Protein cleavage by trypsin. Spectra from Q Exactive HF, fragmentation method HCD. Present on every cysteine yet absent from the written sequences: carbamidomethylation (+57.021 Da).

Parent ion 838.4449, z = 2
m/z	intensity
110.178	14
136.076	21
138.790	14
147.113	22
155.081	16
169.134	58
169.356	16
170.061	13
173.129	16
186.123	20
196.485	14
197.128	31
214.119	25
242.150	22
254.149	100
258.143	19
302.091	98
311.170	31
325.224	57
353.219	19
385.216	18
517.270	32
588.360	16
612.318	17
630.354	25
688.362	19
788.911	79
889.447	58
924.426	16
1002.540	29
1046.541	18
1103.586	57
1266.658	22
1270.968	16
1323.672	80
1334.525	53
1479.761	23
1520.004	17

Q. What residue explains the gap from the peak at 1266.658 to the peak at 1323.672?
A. Spacing 57.014 -> glycine (G), residue mass 57.021.

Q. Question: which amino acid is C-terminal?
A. K (lysine).

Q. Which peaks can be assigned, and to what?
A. 136.076: imm(Y), 147.113: y(1), 155.081: internal-PG, 169.134: a(2), 197.128: b(2), 214.119: internal-GVG, 242.150: internal-QI, 254.149: b(3), 258.143: y(2)-17, 311.170: internal-PGVG, 325.224: a(4), 353.219: b(4), 385.216: y(3)-18, 517.270: y(4), 630.354: y(5), 788.911: y(14)(2+), 889.447: y(7), 1002.540: y(8), 1046.541: b(10), 1103.586: y(9), 1266.658: y(10), 1323.672: y(11), 1479.761: y(13)

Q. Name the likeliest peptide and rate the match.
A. VPGVGYTIMQINQQK
Estimated probability: 99%

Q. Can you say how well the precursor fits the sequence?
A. The theoretical m/z is 838.4454, which gives an error of -0.6 ppm.

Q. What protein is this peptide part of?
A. Metallophosphoesterase (BSQ49_03545, A0A3S6QSS3, Liquorilactobacillus hordei), residues 96 to 110.